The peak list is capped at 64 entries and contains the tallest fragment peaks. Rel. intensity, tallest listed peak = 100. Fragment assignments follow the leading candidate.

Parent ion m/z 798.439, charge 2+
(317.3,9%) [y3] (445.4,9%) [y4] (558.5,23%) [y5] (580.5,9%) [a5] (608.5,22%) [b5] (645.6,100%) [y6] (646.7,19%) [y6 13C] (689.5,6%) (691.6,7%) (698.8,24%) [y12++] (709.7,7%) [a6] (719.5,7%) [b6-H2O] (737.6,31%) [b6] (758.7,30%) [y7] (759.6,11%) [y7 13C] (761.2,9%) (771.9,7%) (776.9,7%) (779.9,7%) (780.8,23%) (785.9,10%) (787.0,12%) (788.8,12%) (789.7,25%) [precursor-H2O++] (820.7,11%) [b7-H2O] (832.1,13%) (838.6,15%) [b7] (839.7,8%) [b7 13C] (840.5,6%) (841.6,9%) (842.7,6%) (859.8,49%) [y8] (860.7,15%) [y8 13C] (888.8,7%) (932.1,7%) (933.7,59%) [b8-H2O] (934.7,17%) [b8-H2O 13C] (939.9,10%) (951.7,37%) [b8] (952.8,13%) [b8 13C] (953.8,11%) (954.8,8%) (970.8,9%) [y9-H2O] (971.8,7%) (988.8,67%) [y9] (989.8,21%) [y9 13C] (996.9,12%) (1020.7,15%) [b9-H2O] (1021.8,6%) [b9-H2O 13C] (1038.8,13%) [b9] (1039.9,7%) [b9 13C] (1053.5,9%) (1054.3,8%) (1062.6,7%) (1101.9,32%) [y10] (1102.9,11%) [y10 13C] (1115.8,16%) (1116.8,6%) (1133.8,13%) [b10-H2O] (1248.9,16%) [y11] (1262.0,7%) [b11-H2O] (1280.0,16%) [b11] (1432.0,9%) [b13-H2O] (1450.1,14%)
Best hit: AEFFLETISLQGLK
Posterior probability: 99%
Explained intensity: 76%; Bonds covered: 10 of 13; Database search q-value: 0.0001; Precursor neutral mass: 1594.863 Da; Stretches of unproven order: A1-E2, G12-K14

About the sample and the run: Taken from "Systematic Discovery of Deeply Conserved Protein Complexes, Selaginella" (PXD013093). The sample was prepared from Selaginella moellendorffii. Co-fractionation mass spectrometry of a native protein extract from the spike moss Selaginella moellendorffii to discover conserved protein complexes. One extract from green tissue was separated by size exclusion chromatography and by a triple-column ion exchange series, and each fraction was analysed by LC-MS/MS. enzyme=trypsin. Instrument for these spectra: Orbitrap Fusion Lumos. Fragments were measured at unit resolution, so match them within 0.5 m/z.